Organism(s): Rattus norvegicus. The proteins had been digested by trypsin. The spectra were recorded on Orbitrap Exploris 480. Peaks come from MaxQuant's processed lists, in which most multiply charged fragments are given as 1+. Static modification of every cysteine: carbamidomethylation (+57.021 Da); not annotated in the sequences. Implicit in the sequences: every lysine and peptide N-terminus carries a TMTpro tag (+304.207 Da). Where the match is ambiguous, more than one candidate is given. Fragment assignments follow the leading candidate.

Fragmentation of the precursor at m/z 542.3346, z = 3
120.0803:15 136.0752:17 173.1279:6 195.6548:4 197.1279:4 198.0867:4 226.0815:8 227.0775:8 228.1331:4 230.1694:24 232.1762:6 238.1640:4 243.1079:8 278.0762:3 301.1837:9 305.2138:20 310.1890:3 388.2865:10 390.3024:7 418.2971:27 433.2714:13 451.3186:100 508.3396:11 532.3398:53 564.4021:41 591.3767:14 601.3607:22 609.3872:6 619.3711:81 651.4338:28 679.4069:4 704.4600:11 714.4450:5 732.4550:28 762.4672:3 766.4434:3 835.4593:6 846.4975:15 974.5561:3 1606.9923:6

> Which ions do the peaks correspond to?
451.3186: y1
619.3711: b3
532.3398: b2
564.4021: y2
651.4338: y3
732.4550: b4
418.2971: b1
601.3607: b3-H2O
305.2138: cleaved tag
846.4975: b5
591.3767: a3
704.4600: a4
243.1079: int NQ
390.3024: a1
714.4450: b4-H2O
228.1331: int LN
762.4672: y4-NH3
974.5561: b6

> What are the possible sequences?
INSLNQSIK, firm, 99%

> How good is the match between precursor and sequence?
Referenced to the computed m/z of 542.3341, the error is +0.9 ppm.

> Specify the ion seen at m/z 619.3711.
mz=619.3711; ion=b3; description=the first 3 residues (INS), charge 1+

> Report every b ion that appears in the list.
b1, b2, b3, b4, b5 and b6.